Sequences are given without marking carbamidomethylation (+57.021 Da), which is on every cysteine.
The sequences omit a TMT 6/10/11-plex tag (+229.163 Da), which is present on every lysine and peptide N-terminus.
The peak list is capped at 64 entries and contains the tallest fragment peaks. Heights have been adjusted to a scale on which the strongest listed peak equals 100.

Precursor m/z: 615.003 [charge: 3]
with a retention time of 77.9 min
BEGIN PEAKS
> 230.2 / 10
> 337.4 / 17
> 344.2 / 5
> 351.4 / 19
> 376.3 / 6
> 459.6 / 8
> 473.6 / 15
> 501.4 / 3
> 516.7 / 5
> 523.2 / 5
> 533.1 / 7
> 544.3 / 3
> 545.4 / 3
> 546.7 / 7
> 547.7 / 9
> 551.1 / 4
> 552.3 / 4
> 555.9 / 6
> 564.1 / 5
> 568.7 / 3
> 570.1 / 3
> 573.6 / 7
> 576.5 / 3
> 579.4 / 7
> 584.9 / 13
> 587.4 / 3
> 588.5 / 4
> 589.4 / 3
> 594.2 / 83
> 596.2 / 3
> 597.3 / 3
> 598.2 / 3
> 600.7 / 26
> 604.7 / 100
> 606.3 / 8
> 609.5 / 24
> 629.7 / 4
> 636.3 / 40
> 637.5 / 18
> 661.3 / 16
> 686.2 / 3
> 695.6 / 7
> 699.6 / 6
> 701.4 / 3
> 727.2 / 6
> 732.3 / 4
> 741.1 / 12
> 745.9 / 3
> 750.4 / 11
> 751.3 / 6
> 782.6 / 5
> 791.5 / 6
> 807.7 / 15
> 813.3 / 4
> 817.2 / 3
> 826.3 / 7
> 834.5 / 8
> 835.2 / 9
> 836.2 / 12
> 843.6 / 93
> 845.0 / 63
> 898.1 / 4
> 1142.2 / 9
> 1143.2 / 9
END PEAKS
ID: NKPFFDICTSR, high
PTMs: only the fixed ones
Chemical formula: C77[13C]8H133N19[15N]2O22S
Calculated mass: 1841.9864 Da
Intensity explained: 29%
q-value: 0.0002
From protein: mRNA-capping enzyme (RNGTT, O60942)
Matched peaks:
604.7 → b6(2+)
636.3 → y5
351.4 → b2(2+)
661.3 → b7(2+)
473.6 → b4(2+)
741.1 → b8(2+)
750.4 → y10(2+)
835.2 → b10(2+)
376.3 → y6(2+)
791.5 → b9(2+)
344.2 → b1
701.4 → b2

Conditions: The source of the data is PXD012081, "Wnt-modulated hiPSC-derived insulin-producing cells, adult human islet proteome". Sample species: Homo sapiens. Recorded for this sample: run type: fraction series; material: hiPSC-derived pancreatic endocrine cells and adult pancreatic islets (mixed in TMT pool); extract: basic pH reversed-phase peptide fraction. The protein sample was treated with trypsin for digestion. MS/MS on Orbitrap Fusion, fragmentation by CID. Expect fragment mass errors of up to 0.5 m/z.